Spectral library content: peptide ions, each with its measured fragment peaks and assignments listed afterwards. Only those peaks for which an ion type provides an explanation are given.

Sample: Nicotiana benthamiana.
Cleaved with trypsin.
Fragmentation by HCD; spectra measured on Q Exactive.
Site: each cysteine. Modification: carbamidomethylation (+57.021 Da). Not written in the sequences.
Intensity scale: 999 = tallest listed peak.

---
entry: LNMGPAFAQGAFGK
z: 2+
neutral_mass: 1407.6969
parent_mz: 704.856
masses: [187.108, 200.139, 204.134, 211.107, 228.134, 351.203, 479.264, 497.262, 591.294, 607.325, 678.360, 825.421, 896.451, 993.515, 1050.539, 1181.585]
heights: [124, 188, 158, 220, 999, 145, 251, 304, 123, 140, 406, 455, 220, 598, 692, 248]
ion: ["y2-NH3", "a2", "y2", "b2-NH3", "b2", "y3", "y5", "y10^2+", "y12^2+", "y6", "y7", "y8", "y9", "y10", "y11", "y12"]
Confidence: very high

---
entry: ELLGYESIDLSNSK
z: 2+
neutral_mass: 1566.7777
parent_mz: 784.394
masses: [201.122, 215.139, 243.133, 338.208, 435.220, 548.304, 663.333, 776.429, 863.447, 992.488, 1155.538, 1212.578, 1325.662]
heights: [163, 999, 872, 201, 253, 276, 534, 232, 558, 771, 313, 684, 326]
ion: ["int. SI", "a2", "b2", "b3-H2O", "y4", "y5", "y6", "y7", "y8", "y9", "y10", "y11", "y12"]
Confidence: very high

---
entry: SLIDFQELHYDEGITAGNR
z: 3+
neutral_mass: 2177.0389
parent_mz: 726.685
masses: [173.128, 175.119, 183.113, 201.123, 230.113, 391.160, 417.220, 518.268, 616.790, 688.375, 801.879, 817.418, 875.414, 932.452, 932.926, 989.468, 1095.504, 1232.570]
heights: [999, 245, 104, 790, 324, 133, 142, 254, 151, 107, 110, 162, 387, 196, 657, 474, 377, 332]
ion: ["a2", "y1", "b2-H2O", "b2", "int. TAG", "int. DFQ", "y4", "y5", "y11^2+", "y7", "y14^2+", "y8", "y15^2+", "y9", "y16^2+", "y17^2+", "y10", "y11"]
Confidence: very high